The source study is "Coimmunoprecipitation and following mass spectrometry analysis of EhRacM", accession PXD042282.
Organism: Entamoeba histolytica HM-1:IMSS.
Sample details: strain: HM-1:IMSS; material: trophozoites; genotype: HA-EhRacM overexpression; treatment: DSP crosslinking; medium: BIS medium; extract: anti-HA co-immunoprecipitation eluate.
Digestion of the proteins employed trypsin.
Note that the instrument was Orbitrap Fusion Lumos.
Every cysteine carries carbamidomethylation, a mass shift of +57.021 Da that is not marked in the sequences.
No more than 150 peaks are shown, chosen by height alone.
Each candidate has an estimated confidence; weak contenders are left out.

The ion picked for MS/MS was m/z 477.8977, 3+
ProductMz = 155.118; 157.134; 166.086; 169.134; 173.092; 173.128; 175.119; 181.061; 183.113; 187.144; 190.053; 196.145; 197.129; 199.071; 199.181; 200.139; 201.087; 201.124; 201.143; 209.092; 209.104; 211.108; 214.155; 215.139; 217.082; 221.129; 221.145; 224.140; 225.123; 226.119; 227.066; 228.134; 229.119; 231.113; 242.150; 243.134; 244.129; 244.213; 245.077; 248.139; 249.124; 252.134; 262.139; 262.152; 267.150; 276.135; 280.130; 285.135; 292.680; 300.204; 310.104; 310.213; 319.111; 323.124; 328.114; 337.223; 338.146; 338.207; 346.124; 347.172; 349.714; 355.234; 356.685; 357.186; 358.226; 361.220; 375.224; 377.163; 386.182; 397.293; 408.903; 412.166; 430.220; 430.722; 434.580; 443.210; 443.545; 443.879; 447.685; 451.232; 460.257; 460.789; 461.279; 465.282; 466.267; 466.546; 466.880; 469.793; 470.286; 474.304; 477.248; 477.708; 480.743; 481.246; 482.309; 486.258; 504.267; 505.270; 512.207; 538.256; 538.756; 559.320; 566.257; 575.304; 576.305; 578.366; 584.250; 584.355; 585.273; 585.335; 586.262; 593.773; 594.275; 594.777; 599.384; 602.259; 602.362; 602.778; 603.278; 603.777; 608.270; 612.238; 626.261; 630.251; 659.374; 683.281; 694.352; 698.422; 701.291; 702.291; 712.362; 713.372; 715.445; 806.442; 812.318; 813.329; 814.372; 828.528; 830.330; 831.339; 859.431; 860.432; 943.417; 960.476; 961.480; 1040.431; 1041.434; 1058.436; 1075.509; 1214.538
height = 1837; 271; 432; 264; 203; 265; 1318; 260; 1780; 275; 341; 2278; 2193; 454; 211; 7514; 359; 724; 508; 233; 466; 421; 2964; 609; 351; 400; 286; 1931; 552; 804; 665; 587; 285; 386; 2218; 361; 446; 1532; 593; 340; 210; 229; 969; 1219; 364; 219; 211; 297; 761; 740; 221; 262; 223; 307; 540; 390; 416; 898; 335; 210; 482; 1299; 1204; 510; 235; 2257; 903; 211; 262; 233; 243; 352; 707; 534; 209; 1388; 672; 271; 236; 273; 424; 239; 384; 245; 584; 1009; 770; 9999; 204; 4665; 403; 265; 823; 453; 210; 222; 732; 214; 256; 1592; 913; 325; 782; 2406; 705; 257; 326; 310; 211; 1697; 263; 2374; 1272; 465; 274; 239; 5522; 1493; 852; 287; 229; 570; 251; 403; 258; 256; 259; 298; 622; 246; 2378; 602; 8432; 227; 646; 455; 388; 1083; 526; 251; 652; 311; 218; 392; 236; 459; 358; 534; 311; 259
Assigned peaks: [(262.139, "y2+"), (375.224, "y3+"), (504.267, "y4+"), (575.304, "y5+"), (712.362, "y6+"), (356.685, "y6++"), (859.431, "y7+"), (430.220, "y7++"), (960.476, "y8+"), (480.743, "y8++"), (1075.509, "y9+"), (538.256, "y9++"), (602.778, "y10++"), (228.134, "b2+"), (244.129, "y2-H2O+"), (486.258, "y4-H2O+"), (694.352, "y6-H2O+"), (593.773, "y10-H2O++"), (211.108, "b2-NH3+"), (1040.431, "b9-NH3+"), (200.139, "a2+"), (328.114, "int(EDT-H2O)"), (338.146, "int(HAE)"), (346.124, "int(EDT)"), (386.182, "int(TFH)"), (451.232, "int(HAEL)"), (201.143, "a2+ isotope"), (357.186, "y6++ isotope"), (430.722, "y7++ isotope"), (481.246, "y8++ isotope"), (505.270, "y4+ isotope"), (538.756, "y9++ isotope"), (576.305, "y5+ isotope"), (594.275, "y10-H2O++ isotope"), (594.777, "y10-H2O++ 2nd isotope"), (603.278, "y10++ isotope"), (603.777, "y10++ 2nd isotope"), (713.372, "y6+ isotope"), (860.432, "y7+ isotope"), (961.480, "y8+ isotope"), (1041.434, "b9-NH3+ isotope")]
Top candidate: NIEDTFHAELDK
Confidence in the match: 0.99
Mods: none
Molecular formula: C62H94N16O23
Theoretical neutral mass: 1430.6678 Da
Error: +2.4 ppm
Intensity explained: 29%
Bond coverage: 9 of 11
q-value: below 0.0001
Organism: Entamoeba histolytica
Neutral mass: 1430.671 Da
Residues whose order the peaks leave open: N1-I2, D11-K12
Looks chimeric with: QLLQLVSR [z=2] - y1+ 175.119, b2+ 242.150, y2+ 262.152, b3+ 355.234, y3+ 361.220, y4+ 474.304, y5+ 602.362, y6+ 715.445, y7+ 828.528